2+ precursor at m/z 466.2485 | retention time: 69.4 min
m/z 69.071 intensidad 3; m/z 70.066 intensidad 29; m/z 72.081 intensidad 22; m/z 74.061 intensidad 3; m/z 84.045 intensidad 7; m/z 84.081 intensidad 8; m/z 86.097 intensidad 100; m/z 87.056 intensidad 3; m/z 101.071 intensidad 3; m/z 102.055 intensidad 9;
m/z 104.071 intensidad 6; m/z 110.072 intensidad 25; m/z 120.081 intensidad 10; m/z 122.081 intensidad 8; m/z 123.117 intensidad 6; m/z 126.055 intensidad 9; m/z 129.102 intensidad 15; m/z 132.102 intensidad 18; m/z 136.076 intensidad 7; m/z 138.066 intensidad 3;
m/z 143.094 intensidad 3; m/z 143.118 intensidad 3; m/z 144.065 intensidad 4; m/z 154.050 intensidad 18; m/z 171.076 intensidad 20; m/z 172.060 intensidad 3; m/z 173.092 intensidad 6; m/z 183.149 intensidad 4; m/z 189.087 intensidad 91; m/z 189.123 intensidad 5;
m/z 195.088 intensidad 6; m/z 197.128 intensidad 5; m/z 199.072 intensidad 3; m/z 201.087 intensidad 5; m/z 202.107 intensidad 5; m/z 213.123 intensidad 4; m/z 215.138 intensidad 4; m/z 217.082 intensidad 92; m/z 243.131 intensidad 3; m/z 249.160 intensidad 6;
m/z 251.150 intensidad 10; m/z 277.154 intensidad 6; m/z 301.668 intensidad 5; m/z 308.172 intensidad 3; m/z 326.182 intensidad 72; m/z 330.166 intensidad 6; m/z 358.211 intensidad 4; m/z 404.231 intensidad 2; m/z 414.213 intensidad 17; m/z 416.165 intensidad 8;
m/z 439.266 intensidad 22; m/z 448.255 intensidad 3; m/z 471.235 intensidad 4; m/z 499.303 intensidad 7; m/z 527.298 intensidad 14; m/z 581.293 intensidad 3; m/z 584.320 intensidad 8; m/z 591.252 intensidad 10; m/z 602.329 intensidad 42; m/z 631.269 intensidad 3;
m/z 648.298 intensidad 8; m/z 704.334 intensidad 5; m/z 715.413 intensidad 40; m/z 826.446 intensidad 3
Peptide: SEIYIHGL
Posterior probability: 0.99
Could also be: none close
PTMs: none | Mass error: +1.5 ppm | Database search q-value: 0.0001
What each peak is:
84.045: Imm-E-H2O
86.097: Imm-L/I
102.055: Imm-E
110.072: Imm-H
132.102: y(1)
136.076: Imm-Y
189.087: a(2)
189.123: y(2)
195.088: internal HG
199.072: b(2)-H2O
217.082: b(2)
249.160: internal IY-CO
251.150: internal IH
277.154: internal IY
301.668: y(5)^2
308.172: y(3)-H2O
326.182: y(3)
330.166: b(3)
358.211: y(6)^2
414.213: internal YIH
439.266: y(4)
471.235: internal YIHG
527.298: internal IYIH
602.329: y(5)
715.413: y(6)
826.446: y(7)-H2O

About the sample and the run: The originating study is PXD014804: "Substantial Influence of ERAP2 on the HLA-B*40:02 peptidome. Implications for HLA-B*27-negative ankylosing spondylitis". Species of origin: Homo sapiens. Sample details: strain: HMy2.C1R transfected with HLA-B*40:02; material: B lymphoblastoid cells; extract: HLA class I-bound peptides (W6/32 immunoaffinity, acid elution). No protease digestion was performed before the peptides were measured. The instrument in this experiment was Q Exactive; ions were fragmented by HCD.